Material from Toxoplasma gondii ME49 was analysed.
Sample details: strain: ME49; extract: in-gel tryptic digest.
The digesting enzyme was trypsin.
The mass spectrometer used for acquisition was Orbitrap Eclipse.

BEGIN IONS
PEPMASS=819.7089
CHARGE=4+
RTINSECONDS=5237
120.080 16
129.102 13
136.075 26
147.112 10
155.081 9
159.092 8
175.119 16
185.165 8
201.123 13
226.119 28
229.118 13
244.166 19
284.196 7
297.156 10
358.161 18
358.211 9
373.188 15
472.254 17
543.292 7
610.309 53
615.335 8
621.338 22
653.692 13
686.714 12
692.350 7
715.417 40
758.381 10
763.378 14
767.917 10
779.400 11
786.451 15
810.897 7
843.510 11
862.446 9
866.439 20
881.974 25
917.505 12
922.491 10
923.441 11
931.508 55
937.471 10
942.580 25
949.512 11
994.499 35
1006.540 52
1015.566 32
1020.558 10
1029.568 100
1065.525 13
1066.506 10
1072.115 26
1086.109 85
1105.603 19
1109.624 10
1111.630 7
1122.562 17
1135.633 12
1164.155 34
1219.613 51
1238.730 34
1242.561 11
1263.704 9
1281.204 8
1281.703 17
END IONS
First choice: EVAVHTEK(me3)LVDRDVEVPVLVGYAPQFVPK
Est. probability: 75%
Also possible: none close
Matched peaks: 1029.568 (b18++); 1086.109 (b19++); 931.508 (b16++); 1006.540 (y9+); 715.417 (y6+); 1164.155 (b21++); 226.119 (int PQ); 136.075 (imm Y); 881.974 (b15++); 621.338 (b16+++); 244.166 (y2+); 1105.603 (y10+); 1281.703 (b23++ isotope); 472.254 (int PQFV); 120.080 (imm F); 786.451 (y7+); 373.188 (int PQF); 229.118 (b2+); 129.102 (y1-H2O+); 201.123 (a2+); 653.692 (b17+++); 686.714 (b18+++); 1135.633 (b20++); 949.512 (y8+); 147.112 (y1+); 297.156 (int APQ); 1020.558 (b18-H2O++); 922.491 (b16-H2O++); 767.917 (b13++); 1263.704 (b11+); 358.211 (y6++); 1281.204 (b23++)